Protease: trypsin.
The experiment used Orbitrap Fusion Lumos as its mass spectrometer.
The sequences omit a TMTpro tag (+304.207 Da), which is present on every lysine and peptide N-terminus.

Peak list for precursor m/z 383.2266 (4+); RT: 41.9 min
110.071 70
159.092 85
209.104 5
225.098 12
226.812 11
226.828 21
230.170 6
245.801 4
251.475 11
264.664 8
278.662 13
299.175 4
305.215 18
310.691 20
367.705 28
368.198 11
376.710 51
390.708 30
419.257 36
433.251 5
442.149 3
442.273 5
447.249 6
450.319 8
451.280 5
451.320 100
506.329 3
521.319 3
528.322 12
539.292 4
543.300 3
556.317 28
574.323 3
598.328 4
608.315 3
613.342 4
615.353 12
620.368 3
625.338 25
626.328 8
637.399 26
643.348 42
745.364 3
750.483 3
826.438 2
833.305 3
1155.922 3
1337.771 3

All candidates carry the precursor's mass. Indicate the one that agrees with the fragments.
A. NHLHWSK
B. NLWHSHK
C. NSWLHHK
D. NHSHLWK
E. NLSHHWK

Answer: D
Series b and y, matched ions: 4 for A, 3 for B, 3 for C, 9 for D and 5 for E.

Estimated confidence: 0.99
Identified fragments:
- 110.07: Imm-H
- 159.09: Imm-W
- 225.10: HS internal
- 278.66: b2^2
- 305.22: tag ion
- 310.69: y2-17^2
- 390.71: b4^2
- 419.26: b1
- 447.25: b5^2
- 451.32: y1
- 528.32: a2
- 539.29: b2-17
- 556.32: b2
- 615.35: a3
- 620.37: y2-17
- 625.34: b3-18
- 626.33: b3-17
- 637.40: y2
- 643.35: b3
- 750.48: y3